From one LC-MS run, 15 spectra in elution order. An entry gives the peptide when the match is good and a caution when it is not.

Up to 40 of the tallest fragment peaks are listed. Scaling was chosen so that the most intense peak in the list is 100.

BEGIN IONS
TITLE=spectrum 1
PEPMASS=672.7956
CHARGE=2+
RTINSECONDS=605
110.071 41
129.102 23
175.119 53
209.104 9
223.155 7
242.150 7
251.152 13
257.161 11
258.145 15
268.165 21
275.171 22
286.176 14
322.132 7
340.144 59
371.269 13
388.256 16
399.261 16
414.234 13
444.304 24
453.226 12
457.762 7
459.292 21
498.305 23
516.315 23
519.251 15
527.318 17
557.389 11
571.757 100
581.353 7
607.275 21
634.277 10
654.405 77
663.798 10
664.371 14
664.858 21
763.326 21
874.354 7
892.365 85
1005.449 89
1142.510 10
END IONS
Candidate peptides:
- MAHLEEDENTR [99%]
Modified residues: none | Protein match: Disulfide bond chaperones of the HSP33 family-like protein (Amuc_1025, B2UQW6)
Marked peaks:
  110.071 imm. H
  175.119 y1
  209.104 internal AH
  223.155 internal HL-CO
  251.152 internal HL
  322.132 b3-H2O
  340.144 b3
  453.226 b4
  519.251 y4
  571.757 y9²⁺
  607.275 y10²⁺
  634.277 y5
  663.798 p-H2O²⁺
  763.326 y6
  874.354 y7-H2O
  892.365 y7
  1005.449 y8
  1142.510 y9

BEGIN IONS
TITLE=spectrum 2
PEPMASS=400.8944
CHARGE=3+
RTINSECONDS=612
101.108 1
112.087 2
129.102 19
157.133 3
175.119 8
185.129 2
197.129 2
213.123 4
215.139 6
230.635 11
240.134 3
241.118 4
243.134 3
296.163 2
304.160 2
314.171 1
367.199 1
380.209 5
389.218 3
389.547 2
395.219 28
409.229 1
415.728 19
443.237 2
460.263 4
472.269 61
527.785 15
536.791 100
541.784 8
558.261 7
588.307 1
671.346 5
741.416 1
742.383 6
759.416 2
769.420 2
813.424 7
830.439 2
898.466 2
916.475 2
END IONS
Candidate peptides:
- KELAALDRER [99%]
Modified residues: none | Protein match: Small ribosomal subunit protein uS2 (rpsB, B2UPX6)
Marked peaks:
  101.108 a1
  112.087 imm. R-NH3
  157.133 internal LA-CO
  175.119 y1
  185.129 internal LA
  213.123 b4-NH3²⁺
  215.139 internal EL-CO
  230.635 y3²⁺
  240.134 b2-H2O
  241.118 b2-NH3
  243.134 internal EL
  304.160 y2
  314.171 internal ELA
  380.209 y6²⁺
  395.219 p-NH3³⁺
  415.728 y7²⁺
  443.237 y3-NH3
  460.263 y3
  472.269 y8²⁺
  527.785 y9-H2O²⁺
  536.791 y9²⁺
  558.261 y4-NH3
  671.346 y5-NH3
  741.416 b7
  742.383 y6-NH3
  759.416 y6
  813.424 y7-NH3

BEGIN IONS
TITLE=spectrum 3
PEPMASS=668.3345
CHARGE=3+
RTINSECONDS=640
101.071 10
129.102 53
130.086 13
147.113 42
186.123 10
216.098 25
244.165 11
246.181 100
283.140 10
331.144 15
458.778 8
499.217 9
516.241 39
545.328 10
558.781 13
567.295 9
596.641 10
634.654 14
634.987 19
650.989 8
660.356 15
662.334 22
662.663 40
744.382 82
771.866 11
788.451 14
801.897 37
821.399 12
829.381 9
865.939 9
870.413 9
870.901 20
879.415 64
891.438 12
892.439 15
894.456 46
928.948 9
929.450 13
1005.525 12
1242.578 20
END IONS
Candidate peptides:
- TNGKDPSEEEKKDLADVK [99%]
Modified residues: none | Protein match: Glycosyl hydrolase (Amuc_1120, B2UR61)
Marked peaks:
  129.102 y1-H2O
  130.086 y1-NH3
  147.113 y1
  186.123 internal GK
  216.098 b2
  246.181 y2
  458.778 y8²⁺
  499.217 b5-NH3
  516.241 b5
  545.328 y5
  596.641 y16³⁺
  634.654 y17³⁺
  634.987 y17³⁺ 13C
  660.356 y6
  662.334 p-H2O³⁺
  662.663 p-NH3³⁺
  744.382 y13²⁺
  788.451 y7
  801.897 y14²⁺
  865.939 y15²⁺
  870.413 b16-H2O²⁺
  870.901 b16-NH3²⁺
  879.415 b16²⁺
  894.456 y16²⁺
  928.948 b17²⁺
  929.450 b17²⁺ 13C

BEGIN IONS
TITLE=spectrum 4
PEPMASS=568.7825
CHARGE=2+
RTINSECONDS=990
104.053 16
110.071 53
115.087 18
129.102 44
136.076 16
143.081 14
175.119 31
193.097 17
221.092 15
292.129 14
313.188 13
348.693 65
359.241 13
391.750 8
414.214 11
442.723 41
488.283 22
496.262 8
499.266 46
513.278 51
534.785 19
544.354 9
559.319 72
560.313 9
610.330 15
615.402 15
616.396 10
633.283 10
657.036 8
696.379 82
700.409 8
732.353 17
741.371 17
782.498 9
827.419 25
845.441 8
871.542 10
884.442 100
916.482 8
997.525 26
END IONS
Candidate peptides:
- GYALVENQDK [90%]
Modified residues: none | Protein match: Exodeoxyribonuclease 7 large subunit (xseA, B2UMI1)
Marked peaks:
  129.102 y1-H2O
  136.076 imm. Y
  193.097 a2
  221.092 b2
  292.129 b3
  414.214 y7-H2O²⁺
  633.283 y5
  732.353 y6
  827.419 y7-H2O
  845.441 y7
  916.482 y8

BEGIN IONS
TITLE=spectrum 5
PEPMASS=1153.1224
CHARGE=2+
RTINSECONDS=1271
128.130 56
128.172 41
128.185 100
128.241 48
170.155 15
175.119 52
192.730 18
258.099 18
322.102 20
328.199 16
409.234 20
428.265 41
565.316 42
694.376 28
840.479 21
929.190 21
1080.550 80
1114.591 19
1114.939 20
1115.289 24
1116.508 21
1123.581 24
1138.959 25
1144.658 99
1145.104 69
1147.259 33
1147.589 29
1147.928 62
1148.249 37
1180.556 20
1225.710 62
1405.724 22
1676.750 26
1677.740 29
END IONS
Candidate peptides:
- IASRPYIVPLDEKEEGVPHR [90%]
Modified residues: none | Protein match: NUDIX hydrolase (Amuc_0278, B2UMR4)
Marked peaks:
  175.119 y1
  409.234 y3
  428.265 b4
  565.316 y5
  694.376 y6
  1080.550 y9
  1225.710 b11
  1405.724 y12

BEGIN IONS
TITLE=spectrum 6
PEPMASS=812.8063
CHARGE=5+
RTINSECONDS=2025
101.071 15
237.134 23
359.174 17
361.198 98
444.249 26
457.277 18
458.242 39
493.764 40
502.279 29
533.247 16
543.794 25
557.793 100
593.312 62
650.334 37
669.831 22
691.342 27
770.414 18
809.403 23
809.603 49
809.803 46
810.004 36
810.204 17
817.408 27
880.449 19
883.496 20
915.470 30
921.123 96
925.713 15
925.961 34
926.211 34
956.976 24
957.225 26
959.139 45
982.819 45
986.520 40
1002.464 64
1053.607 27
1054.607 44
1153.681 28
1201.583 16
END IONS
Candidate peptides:
- VHIRDFFAQANPVDQRDWALNIDHAKPGTVDGDWR [90%]
Modified residues: none | Protein match: beta-galactosidase (Amuc_0824, B2UQC2)
Marked peaks:
  101.071 imm. Q
  237.134 b2
  361.198 y2
  458.242 b7²⁺
  493.764 b8²⁺
  533.247 y4
  557.793 b9²⁺
  593.312 b10²⁺
  650.334 b11²⁺
  669.831 y12²⁺
  809.403 p-NH3⁵⁺
  809.603 p-NH3⁵⁺ 13C
  809.803 p-NH3⁵⁺ 13C2
  810.004 p-NH3⁵⁺ 13C3
  817.408 y21³⁺
  921.123 y24³⁺
  959.139 y25³⁺
  982.819 y26³⁺
  986.520 b8
  1002.464 y9
Looks chimeric with: ICGVVVGIIANQPNVK (2+, m/z 812.47): y4 457.277, y7 770.414, y8 883.496, y10 1053.607

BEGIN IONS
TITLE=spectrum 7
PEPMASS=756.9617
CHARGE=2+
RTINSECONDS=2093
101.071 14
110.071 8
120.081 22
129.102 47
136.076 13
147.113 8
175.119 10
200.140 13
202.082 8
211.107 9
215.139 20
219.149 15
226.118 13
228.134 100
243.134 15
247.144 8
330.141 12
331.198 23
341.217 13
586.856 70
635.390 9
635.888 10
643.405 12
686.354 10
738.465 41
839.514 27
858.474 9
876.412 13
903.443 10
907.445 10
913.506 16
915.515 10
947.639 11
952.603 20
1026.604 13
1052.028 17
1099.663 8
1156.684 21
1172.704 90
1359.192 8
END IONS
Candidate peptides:
- INIPQEAFIKVLK [90%]
Modified residues: none | Protein match: Elongation factor 4 (lepA, B2UQX7)
Marked peaks:
  101.071 imm. Q
  120.081 imm. F
  129.102 y1-H2O
  147.113 y1
  200.140 a2
  211.107 b2-NH3
  226.118 internal PQ
  228.134 b2
  341.217 b3
  586.856 y10²⁺
  686.354 internal PQEAFI
  1172.704 y10

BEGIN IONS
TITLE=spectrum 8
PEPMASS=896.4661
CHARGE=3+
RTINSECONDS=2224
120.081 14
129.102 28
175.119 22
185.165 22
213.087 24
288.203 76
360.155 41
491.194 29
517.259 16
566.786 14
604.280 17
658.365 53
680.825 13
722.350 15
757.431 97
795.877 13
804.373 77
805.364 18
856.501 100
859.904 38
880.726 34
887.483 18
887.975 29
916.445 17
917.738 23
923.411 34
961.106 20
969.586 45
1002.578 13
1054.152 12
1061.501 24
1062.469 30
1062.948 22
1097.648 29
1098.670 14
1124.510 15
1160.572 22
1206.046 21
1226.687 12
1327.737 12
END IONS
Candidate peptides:
- [Gln->pyro-Glu]-QAEQGKHDAIVAETEQLVVNNAALR [90%]
Modified residues: cyclisation to pyroglutamate on the N-terminus | Protein match: Uncharacterized protein (Amuc_1229, B2URG9)
Marked peaks:
  175.119 y1
  288.203 y2
  658.365 y6
  680.825 b13²⁺
  722.350 b14-H2O²⁺
  757.431 y7
  795.877 b15²⁺
  856.501 y8
  859.904 b16²⁺
  916.445 b17²⁺
  969.586 y9
  1061.501 b10
  1097.648 y10
  1160.572 b11
  1226.687 y11
  1327.737 y12

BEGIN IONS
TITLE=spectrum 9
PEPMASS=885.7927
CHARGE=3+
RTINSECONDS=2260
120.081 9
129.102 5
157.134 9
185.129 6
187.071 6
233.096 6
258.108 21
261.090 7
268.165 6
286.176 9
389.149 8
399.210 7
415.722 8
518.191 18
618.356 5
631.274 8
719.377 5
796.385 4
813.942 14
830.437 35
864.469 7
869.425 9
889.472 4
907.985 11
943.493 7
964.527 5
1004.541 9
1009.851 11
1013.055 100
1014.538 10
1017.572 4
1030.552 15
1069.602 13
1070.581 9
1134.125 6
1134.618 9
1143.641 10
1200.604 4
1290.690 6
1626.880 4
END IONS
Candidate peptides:
- DAAMELPLSTPNADIVKAVESAREK [99%]
Modified residues: none | Protein match: Phenylalanine--tRNA ligase beta subunit (pheT, B2UP38)
Marked peaks:
  129.102 y1-H2O
  187.071 b2
  233.096 internal ME-CO
  258.108 b3
  261.090 internal ME
  389.149 b4
  518.191 b5
  631.274 b6
  813.942 y15²⁺
  864.469 y16²⁺
  889.472 y8
  907.985 y17²⁺
  964.527 y18²⁺
  1004.541 y19-NH3²⁺
  1013.055 y19²⁺
  1017.572 y9
  1069.602 y20²⁺
  1134.125 y21²⁺
  1134.618 y21²⁺ 13C
  1626.880 y15
Looks chimeric with: ALTMVPAGKIHDKEEANWNFFLSLPDVDRTK (4+, m/z 886.46): b2 185.129, b3 286.176, y5 618.356, y7 830.437, y9 1030.552, y10 1143.641

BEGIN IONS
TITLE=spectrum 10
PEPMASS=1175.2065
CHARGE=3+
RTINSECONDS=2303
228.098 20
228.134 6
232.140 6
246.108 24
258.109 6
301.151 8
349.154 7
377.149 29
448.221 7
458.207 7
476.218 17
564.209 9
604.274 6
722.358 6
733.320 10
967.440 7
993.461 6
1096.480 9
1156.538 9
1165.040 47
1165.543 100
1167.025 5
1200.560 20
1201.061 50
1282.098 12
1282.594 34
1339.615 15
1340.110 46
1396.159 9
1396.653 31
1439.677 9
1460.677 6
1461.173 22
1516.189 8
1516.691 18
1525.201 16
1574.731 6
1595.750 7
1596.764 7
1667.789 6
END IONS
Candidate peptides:
- SSAMVQELDYAPTFCDVAGVNTKENMNTFQGR [90%]
Modified residues: none | Protein match: Sulfatase (Amuc_1033, B2UQX4)
Marked peaks:
  228.098 b3-H2O
  228.134 internal VQ
  232.140 y2
  246.108 b3
  258.109 internal QE
  349.154 a4
  377.149 b4
  448.221 a5
  458.207 b5-H2O
  476.218 b5
  564.209 internal PTFCD
  604.274 b6
  722.358 y6
  733.320 b7
  967.440 y8
  1096.480 y9
  1156.538 y21-NH3²⁺
  1165.040 y21²⁺
  1165.543 y21²⁺ 13C
  1200.560 y22²⁺
  1201.061 y22²⁺ 13C
  1282.098 y23²⁺
  1282.594 y23²⁺ 13C
  1339.615 y24²⁺
  1340.110 y24²⁺ 13C
  1396.159 y25²⁺
  1439.677 y12
  1460.677 y26²⁺
  1516.189 y27-NH3²⁺
  1516.691 y27-NH3²⁺ 13C
  1595.750 y14
  1596.764 y14 13C

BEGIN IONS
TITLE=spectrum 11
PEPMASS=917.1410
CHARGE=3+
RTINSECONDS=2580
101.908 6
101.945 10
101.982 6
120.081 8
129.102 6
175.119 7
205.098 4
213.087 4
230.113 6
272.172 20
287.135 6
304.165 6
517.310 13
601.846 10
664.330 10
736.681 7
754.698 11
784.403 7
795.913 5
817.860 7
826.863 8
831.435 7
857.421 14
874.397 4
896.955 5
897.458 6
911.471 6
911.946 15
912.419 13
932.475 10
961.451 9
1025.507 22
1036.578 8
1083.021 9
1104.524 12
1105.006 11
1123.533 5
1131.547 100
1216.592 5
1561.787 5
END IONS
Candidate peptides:
- GLLDRVGLPDSAIDRFPFEFSGGQR [60%]
Marked peaks:
  120.081 imm. F
  175.119 y1
  664.330 y11²⁺
  857.421 y15²⁺
  911.471 p-NH3³⁺
  1036.578 b10

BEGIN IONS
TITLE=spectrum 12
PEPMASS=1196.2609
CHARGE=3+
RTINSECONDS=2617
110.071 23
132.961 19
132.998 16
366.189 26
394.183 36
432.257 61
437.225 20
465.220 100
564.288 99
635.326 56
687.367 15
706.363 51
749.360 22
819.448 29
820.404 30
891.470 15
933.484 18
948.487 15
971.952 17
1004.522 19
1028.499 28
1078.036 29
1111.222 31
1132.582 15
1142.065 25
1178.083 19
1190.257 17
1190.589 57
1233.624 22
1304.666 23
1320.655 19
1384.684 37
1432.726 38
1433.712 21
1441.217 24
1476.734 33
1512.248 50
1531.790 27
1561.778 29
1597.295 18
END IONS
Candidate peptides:
- AGQHAVAALEENNAGEAATHLVQATQALAAMDGISR [99%]
Modified residues: none | Protein match: Hyalurononglucosaminidase (Amuc_0052, B2ULA9)
Marked peaks:
  110.071 imm. H
  366.189 a4
  394.183 b4
  432.257 y4
  437.225 a5
  465.220 b5
  564.288 b6
  635.326 b7
  706.363 b8
  749.360 y7
  819.448 b9
  820.404 y8
  891.470 y17²⁺
  933.484 y9
  948.487 b10
  971.952 b20²⁺
  1004.522 y10
  1028.499 b21²⁺
  1078.036 b22²⁺
  1132.582 y11
  1142.065 b23²⁺
  1190.257 p-H2O³⁺
  1190.589 p-NH3³⁺
  1233.624 y12
  1304.666 y13
  1384.684 y27²⁺
  1432.726 y14
  1441.217 y28²⁺
  1476.734 y29²⁺
  1512.248 y30²⁺
  1531.790 y15
  1561.778 y31²⁺
  1597.295 y32²⁺

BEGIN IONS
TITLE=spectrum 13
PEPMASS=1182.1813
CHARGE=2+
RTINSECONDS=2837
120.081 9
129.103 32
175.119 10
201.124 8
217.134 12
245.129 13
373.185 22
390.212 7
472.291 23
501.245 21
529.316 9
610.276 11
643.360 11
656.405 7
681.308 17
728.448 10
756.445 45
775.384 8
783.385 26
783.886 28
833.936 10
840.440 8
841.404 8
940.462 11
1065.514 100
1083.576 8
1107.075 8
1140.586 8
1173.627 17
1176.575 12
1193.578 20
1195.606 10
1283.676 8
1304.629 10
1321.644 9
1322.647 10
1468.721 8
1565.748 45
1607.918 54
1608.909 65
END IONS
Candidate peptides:
- VGLKMNLPAASLNGLVEALPSLR [90%]
Modified residues: none | Protein match: ATP phosphoribosyltransferase (hisG, B2UR48)
Marked peaks:
  129.103 a2
  175.119 y1
  472.291 y4
  529.316 b5
  643.360 b6
  656.405 y6
  728.448 a7
  756.445 b7
  1607.918 y16
  1608.909 y16 13C
Looks chimeric with: LSPFGGPGAEQVNKIVAAELPFQQPSSLAGFAGCR (3+, m/z 1181.95): b2 201.124, y6 610.276, y11 1065.514, y12 1193.578, y15 1565.748

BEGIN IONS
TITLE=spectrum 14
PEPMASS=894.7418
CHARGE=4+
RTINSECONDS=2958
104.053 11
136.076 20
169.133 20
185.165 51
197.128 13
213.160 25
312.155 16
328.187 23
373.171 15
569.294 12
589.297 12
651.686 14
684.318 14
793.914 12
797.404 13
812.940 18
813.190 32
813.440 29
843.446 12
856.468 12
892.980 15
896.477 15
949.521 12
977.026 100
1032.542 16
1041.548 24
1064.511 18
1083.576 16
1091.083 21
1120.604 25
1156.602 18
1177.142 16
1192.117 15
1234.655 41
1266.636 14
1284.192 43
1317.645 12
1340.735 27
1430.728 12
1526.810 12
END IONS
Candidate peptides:
- IVDPVSGEVIVDINDLINEKQAEQLEKIGIER [90%]
Modified residues: none | Protein match: DNA-directed RNA polymerase subunit beta' (rpoC, B2UQY1)
Marked peaks:
  169.133 internal PV-CO
  185.165 a2
  197.128 internal PV
  213.160 b2
  312.155 internal VDP
  328.187 b3
  373.171 internal VSGE
  569.294 internal PVSGEV
  797.404 b8
  812.940 y29⁴⁺
  813.190 y29⁴⁺ 13C
  813.440 y29⁴⁺ 13C2
  856.468 y22³⁺
  892.980 y15²⁺
  896.477 b9
  949.521 y16²⁺
  1083.576 y29³⁺
  1120.604 y19²⁺
  1177.142 y20²⁺
  1234.655 y21²⁺
  1284.192 y22²⁺
  1340.735 y23²⁺
  1526.810 y27²⁺

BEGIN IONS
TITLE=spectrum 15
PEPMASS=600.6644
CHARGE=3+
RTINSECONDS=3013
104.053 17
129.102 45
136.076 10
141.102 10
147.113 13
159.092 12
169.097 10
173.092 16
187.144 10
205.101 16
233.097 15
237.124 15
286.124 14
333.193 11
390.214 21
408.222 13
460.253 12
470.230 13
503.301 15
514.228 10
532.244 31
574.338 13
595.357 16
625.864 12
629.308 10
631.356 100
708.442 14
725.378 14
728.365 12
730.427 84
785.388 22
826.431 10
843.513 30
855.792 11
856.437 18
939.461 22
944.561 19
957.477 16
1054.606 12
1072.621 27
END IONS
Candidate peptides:
- MTALDPVGATLVGALGWK [99%]
Modified residues: none | Protein match: Orotate phosphoribosyltransferase (pyrE, B2UPP1)
Marked peaks:
  104.053 imm. M
  129.102 y1-H2O
  147.113 y1
  159.092 imm. W
  173.092 internal TA
  205.101 a2
  233.097 b2
  286.124 b3-H2O
  333.193 y2
  390.214 y3
  503.301 y4
  532.244 b5
  574.338 y5
  625.864 y13-H2O²⁺
  629.308 b6
  631.356 y6
  728.365 b7
  730.427 y7
  785.388 b8
  843.513 y8
  856.437 b9
  939.461 b10-H2O
  944.561 y9
  957.477 b10
  1054.606 y11-H2O
  1072.621 y11

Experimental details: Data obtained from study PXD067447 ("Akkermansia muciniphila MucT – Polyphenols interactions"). Source species: Akkermansia muciniphila ATCC BAA-835. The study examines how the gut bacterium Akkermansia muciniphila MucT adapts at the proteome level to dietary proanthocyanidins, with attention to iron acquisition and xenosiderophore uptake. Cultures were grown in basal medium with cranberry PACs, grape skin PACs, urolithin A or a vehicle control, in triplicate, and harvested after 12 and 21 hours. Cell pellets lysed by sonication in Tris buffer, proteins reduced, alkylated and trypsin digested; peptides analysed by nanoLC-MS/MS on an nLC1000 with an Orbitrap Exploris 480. Experimental condition: strain: MucT (ATCC BAA-835); material: cells; medium: basal medium; treatment: vehicle control; time: 12 h. The protease used was trypsin. Acquisition: HCD on Orbitrap Exploris 480.